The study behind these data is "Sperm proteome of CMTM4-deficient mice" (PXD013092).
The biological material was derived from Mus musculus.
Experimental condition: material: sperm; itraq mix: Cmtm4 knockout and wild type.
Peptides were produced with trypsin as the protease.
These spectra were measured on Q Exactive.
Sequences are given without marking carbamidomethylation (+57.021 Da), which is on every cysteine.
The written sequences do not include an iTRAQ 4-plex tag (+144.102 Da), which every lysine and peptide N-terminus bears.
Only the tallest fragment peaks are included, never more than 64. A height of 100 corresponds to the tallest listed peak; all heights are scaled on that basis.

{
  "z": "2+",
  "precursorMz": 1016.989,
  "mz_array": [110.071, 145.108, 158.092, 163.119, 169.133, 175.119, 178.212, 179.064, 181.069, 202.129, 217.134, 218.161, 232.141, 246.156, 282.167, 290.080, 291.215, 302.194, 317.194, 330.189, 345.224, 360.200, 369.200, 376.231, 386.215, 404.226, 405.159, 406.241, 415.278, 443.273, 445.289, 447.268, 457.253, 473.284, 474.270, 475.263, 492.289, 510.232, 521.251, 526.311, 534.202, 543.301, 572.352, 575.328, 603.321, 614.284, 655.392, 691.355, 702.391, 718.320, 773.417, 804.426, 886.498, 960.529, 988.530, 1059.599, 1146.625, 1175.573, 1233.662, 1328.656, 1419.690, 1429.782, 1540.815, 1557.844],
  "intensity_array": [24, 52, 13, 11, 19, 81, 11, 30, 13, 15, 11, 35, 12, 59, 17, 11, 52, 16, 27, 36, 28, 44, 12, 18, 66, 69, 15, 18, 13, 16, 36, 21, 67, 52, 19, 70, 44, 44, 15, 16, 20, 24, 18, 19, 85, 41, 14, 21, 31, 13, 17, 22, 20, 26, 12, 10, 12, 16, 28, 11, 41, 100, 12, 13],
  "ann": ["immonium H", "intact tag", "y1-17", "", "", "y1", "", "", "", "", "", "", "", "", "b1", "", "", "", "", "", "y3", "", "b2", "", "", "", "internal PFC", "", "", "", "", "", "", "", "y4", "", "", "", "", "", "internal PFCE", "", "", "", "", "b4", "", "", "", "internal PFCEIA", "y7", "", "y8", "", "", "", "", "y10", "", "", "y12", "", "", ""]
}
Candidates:
  HSMNPFCEIAVEEAVR	0.99
Modified residues: only the fixed ones | Bond coverage: 9 of 15 | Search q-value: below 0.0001 | Measured neutral mass: 2031.963 Da